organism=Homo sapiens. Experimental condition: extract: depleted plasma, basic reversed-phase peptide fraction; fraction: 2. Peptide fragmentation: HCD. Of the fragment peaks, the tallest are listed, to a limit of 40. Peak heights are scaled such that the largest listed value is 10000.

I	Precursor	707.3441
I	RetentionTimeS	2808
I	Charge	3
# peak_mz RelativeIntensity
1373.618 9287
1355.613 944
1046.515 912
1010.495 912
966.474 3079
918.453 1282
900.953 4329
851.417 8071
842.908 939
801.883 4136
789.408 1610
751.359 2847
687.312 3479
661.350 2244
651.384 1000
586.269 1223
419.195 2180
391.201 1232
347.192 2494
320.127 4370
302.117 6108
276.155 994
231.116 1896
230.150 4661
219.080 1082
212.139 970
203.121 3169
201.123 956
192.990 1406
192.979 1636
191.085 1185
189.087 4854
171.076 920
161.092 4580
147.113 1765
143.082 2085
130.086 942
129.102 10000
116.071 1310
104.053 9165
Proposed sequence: TSMVVTKPDDQEQSQVAEK
Reliability: 99%
Precursor mass error: +0.1 ppm | Matched intensity: 92% | Bond coverage: 13 of 18 | Protein match: Inter-alpha-trypsin inhibitor heavy chain H4 (ITIH4, Q14624) | Location: 589-607 | Organism: Homo sapiens | Stretches of unproven order: T1-S2, P8-D10, S14-V16
Assignments:
y1-H2O	129.102
y12	1373.618
immonium M	104.053
y15++	851.417
b3-H2O	302.117
b2	189.087
internal TK	230.150
a2	161.092
b3	320.127
y16++	900.953
y14++	801.883
y12++	687.312
internal MV-CO	203.121
y17++	966.474
y13++	751.359
y3	347.192
y6	661.350
b4	419.195
internal MV	231.116
y1	147.113
y7	789.408
y8	918.453
a4	391.201
internal SM-CO	191.085
internal SM	219.080
y2	276.155
internal TK-H2O	212.139
internal VT	201.123
y12-H2O	1355.613
y1-NH3	130.086
y15-NH3++	842.908
b2-H2O	171.076
y9	1046.515